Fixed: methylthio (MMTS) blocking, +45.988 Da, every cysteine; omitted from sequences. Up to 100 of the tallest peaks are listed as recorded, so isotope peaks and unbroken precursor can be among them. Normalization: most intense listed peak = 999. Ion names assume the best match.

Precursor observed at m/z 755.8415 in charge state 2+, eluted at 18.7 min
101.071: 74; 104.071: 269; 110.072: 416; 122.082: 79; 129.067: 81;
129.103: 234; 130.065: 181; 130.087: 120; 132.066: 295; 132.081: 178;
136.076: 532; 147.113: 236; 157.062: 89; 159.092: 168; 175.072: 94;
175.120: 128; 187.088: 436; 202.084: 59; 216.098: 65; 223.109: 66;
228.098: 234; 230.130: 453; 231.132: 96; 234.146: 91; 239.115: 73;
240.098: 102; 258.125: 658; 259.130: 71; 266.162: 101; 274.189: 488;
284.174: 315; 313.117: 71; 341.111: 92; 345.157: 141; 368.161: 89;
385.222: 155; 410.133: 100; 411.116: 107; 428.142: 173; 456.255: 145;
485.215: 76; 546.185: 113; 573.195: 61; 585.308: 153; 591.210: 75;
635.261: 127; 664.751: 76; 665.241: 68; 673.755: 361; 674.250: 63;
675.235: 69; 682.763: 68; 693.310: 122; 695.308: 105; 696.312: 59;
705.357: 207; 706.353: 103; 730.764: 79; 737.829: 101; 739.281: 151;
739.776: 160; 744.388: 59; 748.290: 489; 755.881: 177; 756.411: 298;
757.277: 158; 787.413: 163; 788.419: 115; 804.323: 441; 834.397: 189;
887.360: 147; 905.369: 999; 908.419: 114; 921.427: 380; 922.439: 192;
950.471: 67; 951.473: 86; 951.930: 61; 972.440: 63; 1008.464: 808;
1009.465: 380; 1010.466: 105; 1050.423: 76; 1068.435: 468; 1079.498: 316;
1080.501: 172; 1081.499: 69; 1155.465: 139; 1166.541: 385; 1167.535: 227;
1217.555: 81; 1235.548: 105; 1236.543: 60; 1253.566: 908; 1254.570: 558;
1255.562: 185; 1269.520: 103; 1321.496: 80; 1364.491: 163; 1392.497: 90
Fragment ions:
mz,ion
175.120,y1
274.189,y2
705.357,y6
834.397,y7
921.427,y8
1008.464,y9
1079.498,y10
1166.541,y11
1253.566,y12
258.125,b2
345.157,b3
1235.548,y12-H2O
485.215,b5-H2O
230.130,a2
159.092,imm. W
231.132,a2 M+1
259.130,b2 M+1
1009.465,y9 M+1
1010.466,y9 M+2
1080.501,y10 M+1
1081.499,y10 M+2
1167.535,y11 M+1
1236.543,y12-H2O M+1
1254.570,y12 M+1
Candidate: AWSSASSENTTDVR, probability 99%
Elemental formula: C61H95N19O26; Monoisotopic mass: 1509.6696 Da; Error: -0.7 ppm; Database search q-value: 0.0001; Protein's organism: Saccharomyces cerevisiae

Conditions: Origin (species): Saccharomyces cerevisiae. The sample: material: mitochondria; method: Orbitrap Exploris 480, DDA positive mode. Digestion protease: trypsin.